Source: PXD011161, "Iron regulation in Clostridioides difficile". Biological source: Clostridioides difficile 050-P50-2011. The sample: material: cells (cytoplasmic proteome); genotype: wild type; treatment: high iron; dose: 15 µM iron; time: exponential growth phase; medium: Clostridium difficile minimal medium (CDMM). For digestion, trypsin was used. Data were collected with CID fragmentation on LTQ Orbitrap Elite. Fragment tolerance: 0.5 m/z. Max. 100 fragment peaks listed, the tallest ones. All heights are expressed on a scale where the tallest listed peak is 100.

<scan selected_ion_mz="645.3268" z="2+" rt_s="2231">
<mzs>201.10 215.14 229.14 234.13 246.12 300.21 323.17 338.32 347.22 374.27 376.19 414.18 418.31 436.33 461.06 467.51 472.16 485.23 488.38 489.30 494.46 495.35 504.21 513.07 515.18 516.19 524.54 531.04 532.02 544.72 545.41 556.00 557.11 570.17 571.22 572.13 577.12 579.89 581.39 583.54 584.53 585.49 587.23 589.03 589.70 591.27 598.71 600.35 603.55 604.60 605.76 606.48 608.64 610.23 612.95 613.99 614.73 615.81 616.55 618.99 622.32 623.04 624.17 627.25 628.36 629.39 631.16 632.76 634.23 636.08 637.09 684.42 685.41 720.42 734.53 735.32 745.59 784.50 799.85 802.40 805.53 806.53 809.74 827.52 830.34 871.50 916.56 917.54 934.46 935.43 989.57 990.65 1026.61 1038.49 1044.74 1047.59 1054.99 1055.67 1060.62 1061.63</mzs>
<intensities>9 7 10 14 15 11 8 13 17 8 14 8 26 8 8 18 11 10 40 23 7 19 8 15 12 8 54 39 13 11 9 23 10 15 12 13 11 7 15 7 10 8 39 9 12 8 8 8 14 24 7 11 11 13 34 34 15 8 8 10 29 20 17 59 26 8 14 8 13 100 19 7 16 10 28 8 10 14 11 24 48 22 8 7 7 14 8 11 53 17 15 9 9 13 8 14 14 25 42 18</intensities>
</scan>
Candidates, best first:
- EIIEAM[Oxidation]VNQAR 99%
Calculated monoisotopic mass: 1288.6445 Da
Error: -4.3 ppm
Share of listed intensity explained: 33%
Bonds covered: 8 of 10
Precursor neutral mass: 1288.639 Da
Order not fixed by the main ion series: E1-I2, A10-R11
What each peak is:
636.08: prec-H2O++
524.54: y9++
934.46: y8
805.53: y7
488.38: y4
587.23: y5
734.53: y6
802.40: b7
806.53: y7 isotope
935.43: y8 isotope
685.41: b6-H2O
246.12: y2
784.50: b7-H2O
1047.59: y9
338.32: b3-H2O
229.14: y2-NH3
485.23: b4
1026.61: b9-H2O
374.27: y3
916.56: b8
1044.74: b9
215.14: a2